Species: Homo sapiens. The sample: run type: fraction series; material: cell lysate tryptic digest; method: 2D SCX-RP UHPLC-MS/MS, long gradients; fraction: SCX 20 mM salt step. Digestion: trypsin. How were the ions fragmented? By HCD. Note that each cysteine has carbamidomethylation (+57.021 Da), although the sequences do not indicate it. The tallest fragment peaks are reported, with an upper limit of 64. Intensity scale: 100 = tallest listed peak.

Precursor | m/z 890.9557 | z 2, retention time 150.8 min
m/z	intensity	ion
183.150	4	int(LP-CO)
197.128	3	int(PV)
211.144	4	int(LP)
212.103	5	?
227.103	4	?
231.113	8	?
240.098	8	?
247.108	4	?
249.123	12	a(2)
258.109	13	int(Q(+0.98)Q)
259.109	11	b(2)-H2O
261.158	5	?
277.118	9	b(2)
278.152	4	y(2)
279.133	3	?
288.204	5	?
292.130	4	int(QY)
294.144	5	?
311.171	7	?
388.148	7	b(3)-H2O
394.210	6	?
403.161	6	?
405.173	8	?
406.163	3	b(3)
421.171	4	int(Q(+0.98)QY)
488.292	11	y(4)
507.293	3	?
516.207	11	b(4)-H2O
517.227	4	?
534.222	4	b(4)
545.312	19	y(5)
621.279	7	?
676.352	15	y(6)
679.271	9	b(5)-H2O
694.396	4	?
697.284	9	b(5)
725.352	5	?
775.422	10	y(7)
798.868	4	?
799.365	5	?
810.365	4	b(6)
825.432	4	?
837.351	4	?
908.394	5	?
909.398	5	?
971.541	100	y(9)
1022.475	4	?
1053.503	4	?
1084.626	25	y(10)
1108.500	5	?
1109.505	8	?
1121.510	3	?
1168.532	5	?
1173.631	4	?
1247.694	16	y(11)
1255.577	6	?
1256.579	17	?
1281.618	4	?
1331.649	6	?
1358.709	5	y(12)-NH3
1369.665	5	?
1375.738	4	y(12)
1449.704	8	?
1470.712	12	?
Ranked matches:
1) EFQ(+0.98)QYLPVVMGPLMK (0.95)
Modifications: deamidation on Q3 | Formula: C83H129N17O22S2 | Calculated mass: 1779.8940 Da | Precursor error: +1.6 ppm | Intensity explained: 60% | Cleavages seen: 10 of 14 | Taxon: Homo sapiens | Precursor neutral mass: 1779.897 Da